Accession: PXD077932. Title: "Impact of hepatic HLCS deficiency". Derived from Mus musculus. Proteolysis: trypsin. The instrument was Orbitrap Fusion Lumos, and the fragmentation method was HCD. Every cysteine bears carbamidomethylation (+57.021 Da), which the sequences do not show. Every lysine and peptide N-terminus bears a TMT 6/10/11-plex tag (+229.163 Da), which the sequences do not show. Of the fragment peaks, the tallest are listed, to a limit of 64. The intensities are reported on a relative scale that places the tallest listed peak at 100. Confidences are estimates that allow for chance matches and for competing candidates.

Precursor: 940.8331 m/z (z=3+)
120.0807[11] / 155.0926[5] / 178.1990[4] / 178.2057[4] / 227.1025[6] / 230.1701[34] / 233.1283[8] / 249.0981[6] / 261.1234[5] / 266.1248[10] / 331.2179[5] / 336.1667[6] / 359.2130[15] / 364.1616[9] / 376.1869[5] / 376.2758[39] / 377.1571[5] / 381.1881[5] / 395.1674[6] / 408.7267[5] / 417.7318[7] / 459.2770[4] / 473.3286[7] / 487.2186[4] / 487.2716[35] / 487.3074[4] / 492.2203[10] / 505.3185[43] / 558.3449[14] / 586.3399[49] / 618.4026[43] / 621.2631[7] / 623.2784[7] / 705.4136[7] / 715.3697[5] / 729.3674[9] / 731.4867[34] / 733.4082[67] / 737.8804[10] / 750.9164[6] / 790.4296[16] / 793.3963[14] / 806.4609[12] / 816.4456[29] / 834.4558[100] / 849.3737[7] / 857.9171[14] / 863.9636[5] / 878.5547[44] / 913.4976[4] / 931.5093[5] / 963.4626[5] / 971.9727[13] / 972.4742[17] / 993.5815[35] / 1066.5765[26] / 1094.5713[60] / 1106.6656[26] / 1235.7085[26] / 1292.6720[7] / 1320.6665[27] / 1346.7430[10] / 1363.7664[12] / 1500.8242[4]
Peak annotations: 376.2758 [y1 +K], 505.3185 [y2 +E], 618.4026 [y3 +I], 731.4867 [y4 +L], 878.5547 [y5 +F], 993.5815 [y6 +D], 1106.6656 [y7 +L], 1235.7085 [y8 +E], 1363.7664 [y9 +Q], 1500.8242 [y10 +H], 750.9164 [y10^2], 863.9636 [y12^2 +PE], 359.2130 [b1 +E], 487.2716 [b2 +Q], 586.3399 [b3 +V], 733.4082 [b4 +F], 834.4558 [b5 +T], 931.5093 [b6 +P], 1094.5713 [b7 +Y], 1320.6665 [b9 +PE], 729.3674 [b10^2 +H], 793.3963 [b11^2 +Q], 857.9171 [b12^2 +E], 971.9727 [b14^2 +LD], 487.3074 [y2-H2O], 1346.7430 [y9-NH3], 816.4456 [b5-H2O], 913.4976 [b6-H2O], 963.4626 [b14-NH3^2], 331.2179 [a1], 459.2770 [a2], 558.3449 [a3], 705.4136 [a4], 806.4609 [a5], 1066.5765 [a7], 1292.6720 [a9], 227.1025 [int. PE], 233.1283 [int. PY-CO], 261.1234 [int. PY], 266.1248 [int. HQ], 364.1616 [int. PEH], 376.1869 [int. LDF], 377.1571 [int. EHQ-H2O], 395.1674 [int. EHQ], 487.2186 [int. PYPE], 492.2203 [int. PEHQ], 621.2631 [int. PEHQE], 120.0807 [immonium F], 230.1701 [cleaved tag], 972.4742 [b14^2+i]
Rank 1: EQVFTPYPEHQELDFLIEK
ID confidence: 99%
Could also be: n/a
Modifications: only the fixed ones; Theoretical neutral mass: 2819.4787 Da; Error: -0.5 ppm; Bond coverage: 17 of 18; Order not shown by the fragments: P8-E9